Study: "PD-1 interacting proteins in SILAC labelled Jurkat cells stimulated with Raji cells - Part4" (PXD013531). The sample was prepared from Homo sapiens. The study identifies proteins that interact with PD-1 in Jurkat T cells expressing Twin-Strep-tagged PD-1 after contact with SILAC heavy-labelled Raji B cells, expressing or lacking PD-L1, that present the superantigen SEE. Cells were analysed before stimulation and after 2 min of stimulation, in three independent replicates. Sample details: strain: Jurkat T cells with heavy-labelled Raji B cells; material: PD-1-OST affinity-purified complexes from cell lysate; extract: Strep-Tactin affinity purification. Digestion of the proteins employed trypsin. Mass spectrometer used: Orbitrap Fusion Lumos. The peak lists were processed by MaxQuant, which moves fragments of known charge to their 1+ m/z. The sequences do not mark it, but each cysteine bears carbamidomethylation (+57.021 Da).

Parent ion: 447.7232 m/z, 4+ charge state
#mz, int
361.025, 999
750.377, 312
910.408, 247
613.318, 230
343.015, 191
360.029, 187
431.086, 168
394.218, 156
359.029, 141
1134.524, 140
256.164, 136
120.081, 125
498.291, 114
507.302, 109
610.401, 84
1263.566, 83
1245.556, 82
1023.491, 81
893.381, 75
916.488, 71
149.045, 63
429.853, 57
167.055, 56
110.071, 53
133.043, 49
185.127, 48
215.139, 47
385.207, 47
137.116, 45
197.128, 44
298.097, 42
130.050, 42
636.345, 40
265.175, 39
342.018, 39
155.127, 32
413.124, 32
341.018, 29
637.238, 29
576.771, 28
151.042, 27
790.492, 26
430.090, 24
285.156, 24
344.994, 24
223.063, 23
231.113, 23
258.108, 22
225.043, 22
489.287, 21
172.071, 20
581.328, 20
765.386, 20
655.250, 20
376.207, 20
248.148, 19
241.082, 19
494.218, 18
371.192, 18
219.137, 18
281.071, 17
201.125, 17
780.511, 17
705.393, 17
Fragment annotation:
185.13  y1 +R(+10.01)
256.16  y2 +A
385.21  y3 +E
498.29  y4 +L
613.32  y5 +D
750.38  y6 +H
910.41  y7 +C
1023.49  y8 +I
576.77  y9^2+ +E
265.18  b2 +K(+8.01)Q
394.22  b3 +E
507.30  b4 +L
636.35  b5 +E
765.39  b6 +E
893.38  y7-17
1134.52  y9-18
1263.57  y10-18
248.15  b2-17
376.21  b3-18
489.29  b4-18
371.19  internal-QEL
413.12  internal-CHD
110.07  immonium H
133.04  immonium C(cam)
Matches:
* K(+8.01)QELEEICHDLEAR(+10.01) (confidence 99%)
PTMs: a heavy SILAC label on K1 and a heavy SILAC label on R14; Elemental formula: C61[13C]12H120N16[15N]6O27S; Error: -0.1 ppm; Explained intensity: 42%; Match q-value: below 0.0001; Source protein: Myosin-9 (MYH9, P35579); Position in protein: 910-923; Protein's organism: Homo sapiens; Observed mass: 1786.864 Da